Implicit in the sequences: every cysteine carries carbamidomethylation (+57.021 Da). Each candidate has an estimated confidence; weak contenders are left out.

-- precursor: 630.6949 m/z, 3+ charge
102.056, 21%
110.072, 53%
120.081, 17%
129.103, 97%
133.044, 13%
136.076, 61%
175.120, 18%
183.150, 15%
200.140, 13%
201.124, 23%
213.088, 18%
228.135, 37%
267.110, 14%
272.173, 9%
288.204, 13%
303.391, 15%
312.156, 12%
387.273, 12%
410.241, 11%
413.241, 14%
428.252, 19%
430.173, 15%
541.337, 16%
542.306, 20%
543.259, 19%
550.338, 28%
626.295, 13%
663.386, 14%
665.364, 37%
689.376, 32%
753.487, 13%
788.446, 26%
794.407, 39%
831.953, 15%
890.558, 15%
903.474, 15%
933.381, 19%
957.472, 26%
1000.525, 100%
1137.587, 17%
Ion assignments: 102.056 E immonium, 110.072 H immonium, 120.081 F immonium, 175.120 y1, 272.173 y2, 312.156 internal PDV, 413.241 internal GLIE, 542.306 y5, 689.376 y6, 753.487 b7, 788.446 y7, 831.953 y15++, 890.558 b8, 903.474 y8, 1000.525 y9, 1137.587 y10
Leading candidate: KVGLIELHPDVFAAQPR
Assignment confidence: very high, 99%
Could also be: none
Modified residues: none | Precursor error: +5.6 ppm | Source protein: Large ribosomal subunit protein uL4m (mRpL4, Q9V3D0) | Protein's organism: Drosophila melanogaster | Precursor neutral mass: 1889.063 Da | Residues whose order the peaks leave open: K1-V2, G3-L7, A13-Q15

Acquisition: Organism of origin: Drosophila melanogaster. Proteins were cut into peptides with trypsin. Fragmentation technique: HCD.